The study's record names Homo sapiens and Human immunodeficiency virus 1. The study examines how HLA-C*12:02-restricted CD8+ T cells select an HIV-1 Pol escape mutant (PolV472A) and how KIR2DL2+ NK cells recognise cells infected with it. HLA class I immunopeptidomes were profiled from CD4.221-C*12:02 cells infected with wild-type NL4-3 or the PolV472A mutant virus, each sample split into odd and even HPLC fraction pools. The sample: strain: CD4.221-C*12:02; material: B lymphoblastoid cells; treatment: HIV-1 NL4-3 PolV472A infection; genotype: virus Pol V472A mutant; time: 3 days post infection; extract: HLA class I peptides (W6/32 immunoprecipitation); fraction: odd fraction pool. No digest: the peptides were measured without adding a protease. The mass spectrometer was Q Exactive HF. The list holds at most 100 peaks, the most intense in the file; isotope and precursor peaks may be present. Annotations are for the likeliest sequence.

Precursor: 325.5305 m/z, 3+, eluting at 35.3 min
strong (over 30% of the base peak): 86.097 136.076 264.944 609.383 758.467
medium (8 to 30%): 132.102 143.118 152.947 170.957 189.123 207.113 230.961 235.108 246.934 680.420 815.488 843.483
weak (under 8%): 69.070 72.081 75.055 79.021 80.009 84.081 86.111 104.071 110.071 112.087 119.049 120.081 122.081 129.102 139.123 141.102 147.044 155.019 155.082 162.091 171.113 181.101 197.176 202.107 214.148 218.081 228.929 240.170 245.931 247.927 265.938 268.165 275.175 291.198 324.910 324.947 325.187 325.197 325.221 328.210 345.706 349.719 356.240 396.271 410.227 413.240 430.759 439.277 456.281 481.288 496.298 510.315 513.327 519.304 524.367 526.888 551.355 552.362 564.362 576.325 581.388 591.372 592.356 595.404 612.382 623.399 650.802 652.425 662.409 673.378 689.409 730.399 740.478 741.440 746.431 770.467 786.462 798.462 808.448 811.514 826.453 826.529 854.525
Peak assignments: 132.10: y1; 189.12: y2; 456.28: y5; 612.38: y6; 740.48: y7; 811.51: y8; 235.11: b2; 519.30: b4; 673.38: b6; 786.46: b7; 843.48: b8; 171.11: y2-H2O; 826.45: b8-NH3; 413.24: b8-H2O²⁺; 207.11: a2; 758.47: a7; 815.49: a8; 155.08: internal PG; 268.17: internal PGI; 325.19: internal PGIG; 356.24: internal AKR; 439.28: internal KRPG; 84.08: imm. K-NH3; 86.10: imm. L/I; 112.09: imm. R-NH3; 136.08: imm. Y
Possible sequences:
1) YAKRPGIGL (99%)
Modified residues: none | Chemical formula: C45H75N13O11 | Precursor error: -1.3 ppm | Cleavages seen: 7 of 8 | From protein: Auxilin (DNAJC6, O75061) | Protein's organism: Homo sapiens | Precursor neutral mass: 973.570 Da | Order not shown by the fragments: P5-G6